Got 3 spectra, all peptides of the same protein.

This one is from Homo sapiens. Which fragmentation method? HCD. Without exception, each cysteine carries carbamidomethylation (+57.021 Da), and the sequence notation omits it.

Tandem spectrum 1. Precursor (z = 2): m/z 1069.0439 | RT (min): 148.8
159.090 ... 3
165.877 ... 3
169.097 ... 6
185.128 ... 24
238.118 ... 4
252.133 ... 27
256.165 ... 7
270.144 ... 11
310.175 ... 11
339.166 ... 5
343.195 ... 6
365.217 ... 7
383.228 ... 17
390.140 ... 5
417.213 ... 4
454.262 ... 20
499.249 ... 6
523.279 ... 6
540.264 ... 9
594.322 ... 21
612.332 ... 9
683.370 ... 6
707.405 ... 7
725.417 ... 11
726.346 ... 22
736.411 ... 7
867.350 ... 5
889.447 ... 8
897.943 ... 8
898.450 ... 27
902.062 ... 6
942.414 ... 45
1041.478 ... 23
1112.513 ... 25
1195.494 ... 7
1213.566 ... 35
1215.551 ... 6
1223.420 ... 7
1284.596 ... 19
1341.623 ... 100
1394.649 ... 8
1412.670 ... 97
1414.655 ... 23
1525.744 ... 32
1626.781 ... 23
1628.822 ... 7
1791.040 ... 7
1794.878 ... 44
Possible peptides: {"IAASPATLAGATAVSEWTEYK": 0.99}
Ion assignments:
- Imm-W, 159.09
- int(PA), 169.10
- b2, 185.13
- int(PAT-18), 252.13
- b3, 256.17
- int(PAT), 270.14
- y2, 310.18
- b4, 343.20
- int(PATL), 383.23
- int(PATLA), 454.26
- y4, 540.26
- b7-18, 594.32
- b7, 612.33
- b8-18, 707.41
- b8, 725.42
- y5, 726.35
- y17-17^2, 889.45
- y17^2, 897.94
- y7, 942.41
- y8, 1041.48
- y9, 1112.51
- y10, 1213.57
- y11, 1284.60
- y12, 1341.62
- y13-18, 1394.65
- y13, 1412.67
- y14, 1525.74
- y15, 1626.78
- y17, 1794.88

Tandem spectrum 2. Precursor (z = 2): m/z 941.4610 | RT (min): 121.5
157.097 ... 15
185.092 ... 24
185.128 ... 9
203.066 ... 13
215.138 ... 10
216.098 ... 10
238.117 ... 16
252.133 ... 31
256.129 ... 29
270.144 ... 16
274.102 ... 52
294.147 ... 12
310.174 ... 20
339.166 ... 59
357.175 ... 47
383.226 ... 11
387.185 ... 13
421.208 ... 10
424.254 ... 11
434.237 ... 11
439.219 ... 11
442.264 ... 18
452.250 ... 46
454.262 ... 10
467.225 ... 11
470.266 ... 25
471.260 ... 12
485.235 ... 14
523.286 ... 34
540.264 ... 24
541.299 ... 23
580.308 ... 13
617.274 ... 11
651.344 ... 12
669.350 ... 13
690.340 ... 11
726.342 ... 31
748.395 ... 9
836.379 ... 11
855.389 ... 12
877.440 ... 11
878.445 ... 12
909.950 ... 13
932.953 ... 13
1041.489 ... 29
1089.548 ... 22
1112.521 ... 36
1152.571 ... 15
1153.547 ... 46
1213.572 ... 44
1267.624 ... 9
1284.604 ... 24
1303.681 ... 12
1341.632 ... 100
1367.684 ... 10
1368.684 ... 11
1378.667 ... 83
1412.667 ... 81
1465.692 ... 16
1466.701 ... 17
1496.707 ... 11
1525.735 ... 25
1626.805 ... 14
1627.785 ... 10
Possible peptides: {"SPATLAGATAVSEWTEYK": 0.99}
Ion assignments:
- a2, 157.10
- b2, 185.09
- int(LA), 185.13
- int(TL), 215.14
- b3-18, 238.12
- int(PAT-18), 252.13
- b3, 256.13
- int(PAT), 270.14
- y2, 310.17
- b4-18, 339.17
- b4, 357.18
- int(PATL), 383.23
- y3-18, 421.21
- y3, 439.22
- a5, 442.26
- b5-18, 452.25
- int(PATLA), 454.26
- b5, 470.27
- b6-18, 523.29
- y4, 540.26
- b6, 541.30
- b7-18, 580.31
- b8-18, 651.34
- b8, 669.35
- y5, 726.34
- y6, 855.39
- precursor-17^2, 932.95
- y8, 1041.49
- y9, 1112.52
- y10, 1213.57
- y11, 1284.60
- y12, 1341.63
- y13, 1412.67
- y14, 1525.74
- y15, 1626.81
Likely interfering peptide: SDALETLGFLNHYQM[+15.9949]K/2 at m/z 941.95, with b2 203.07, b3 274.10, y2 294.15, b4 387.19, b6 617.27, y9 1153.55, y11 1367.68

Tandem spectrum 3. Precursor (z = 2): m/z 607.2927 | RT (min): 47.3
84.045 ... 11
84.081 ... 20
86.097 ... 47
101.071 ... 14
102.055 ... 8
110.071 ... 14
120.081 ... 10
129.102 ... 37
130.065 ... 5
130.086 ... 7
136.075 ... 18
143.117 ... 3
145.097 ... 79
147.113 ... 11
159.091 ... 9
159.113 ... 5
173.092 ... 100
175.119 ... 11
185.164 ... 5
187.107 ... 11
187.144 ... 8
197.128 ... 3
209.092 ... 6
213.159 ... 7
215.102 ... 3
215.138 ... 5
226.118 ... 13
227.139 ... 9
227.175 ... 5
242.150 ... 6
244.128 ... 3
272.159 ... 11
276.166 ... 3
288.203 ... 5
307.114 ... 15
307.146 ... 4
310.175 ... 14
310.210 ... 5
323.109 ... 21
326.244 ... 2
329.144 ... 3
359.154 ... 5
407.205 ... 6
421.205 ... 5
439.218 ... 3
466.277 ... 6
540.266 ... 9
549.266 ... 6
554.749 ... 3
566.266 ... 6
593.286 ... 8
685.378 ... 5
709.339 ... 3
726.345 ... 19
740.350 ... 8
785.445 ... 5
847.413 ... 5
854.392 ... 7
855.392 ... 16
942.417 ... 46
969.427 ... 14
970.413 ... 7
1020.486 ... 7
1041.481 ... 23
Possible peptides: {"TAVSEWTEYK": 0.99}
Ion assignments:
- Imm-E-18, 84.05
- Imm-K-17, 84.08
- Imm-E, 102.06
- y1-18, 129.10
- y1-17, 130.09
- Imm-Y, 136.08
- a2, 145.10
- y1, 147.11
- Imm-W, 159.09
- int(VS-28), 159.11
- b2, 173.09
- int(VS), 187.11
- b3, 272.16
- y2, 310.18
- y3-18, 421.21
- y3, 439.22
- y4, 540.27
- y5, 726.35
- y6, 855.39
- y7, 942.42
- y8, 1041.48

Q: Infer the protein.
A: Transcription elongation regulator 1 (TCERG1, O14776).

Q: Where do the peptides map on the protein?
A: IAASPATLAGATAVSEWTEYK (419-439), SPATLAGATAVSEWTEYK (422-439), TAVSEWTEYK (430-439).

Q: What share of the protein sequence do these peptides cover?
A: 2% (21 of 1098 residues).